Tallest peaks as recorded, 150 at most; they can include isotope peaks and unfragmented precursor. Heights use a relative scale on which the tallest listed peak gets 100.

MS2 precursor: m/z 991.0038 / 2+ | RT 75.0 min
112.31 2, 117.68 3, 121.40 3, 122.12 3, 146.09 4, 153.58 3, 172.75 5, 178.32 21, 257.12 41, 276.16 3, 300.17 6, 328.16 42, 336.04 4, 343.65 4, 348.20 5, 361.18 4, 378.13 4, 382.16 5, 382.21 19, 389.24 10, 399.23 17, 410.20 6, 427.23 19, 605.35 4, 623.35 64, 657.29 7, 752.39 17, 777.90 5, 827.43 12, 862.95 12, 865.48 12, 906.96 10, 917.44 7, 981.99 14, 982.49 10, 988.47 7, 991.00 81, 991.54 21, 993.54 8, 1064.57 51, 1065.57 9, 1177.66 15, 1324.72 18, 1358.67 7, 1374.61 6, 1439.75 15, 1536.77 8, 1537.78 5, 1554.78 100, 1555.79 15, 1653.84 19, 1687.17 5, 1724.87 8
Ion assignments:
y2 +EK	276.16
y3 +L	389.24
y5 +PH	623.35
y6 +E	752.39
y7 +L	865.48
y8 +Q	993.54
y9 +A	1064.57
y10 +I	1177.66
y11 +F	1324.72
y12 +D	1439.75
y13 +D	1554.78
y13^2	777.90
y14 +V	1653.84
y14^2	827.43
y15 +A	1724.87
y15^2	862.95
b3 +AGQ	257.12
b4 +A	328.16
b5 +V	427.23
b9	917.44
b10 +A	988.47
y13-H2O	1536.77
b5-NH3	410.20
a4	300.17
a5	399.23
precursor-H2O^2	981.99
precursor^2	991.00
internal PHL	348.20
internal DDF	378.13
precursor-H2O^2 M+1	982.49
y9 M+1	1065.57
y13-H2O M+1	1537.78
y13 M+1	1555.79
Proposed sequence: AGQAVDDFIAQLEPHLEK [secure]
Modified residues: none
Formula: C88H137N23O29
Mass error: -1.1 ppm
Explained intensity: 83%
Cleavages seen: 13 of 17
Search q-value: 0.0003
Stretches of unproven order: A1-Q3, P14-H15, E17-K18

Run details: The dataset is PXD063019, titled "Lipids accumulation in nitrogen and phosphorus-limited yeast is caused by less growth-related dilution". Organisms in this study: Yarrowia lipolytica and Rhodotorula toruloides. Recorded for this sample: strain: IFO0880; material: cells; method: label-free data-dependent acquisition, Orbitrap Fusion Lumos. Peptides were generated by digestion with trypsin. Precursors were fragmented using HCD.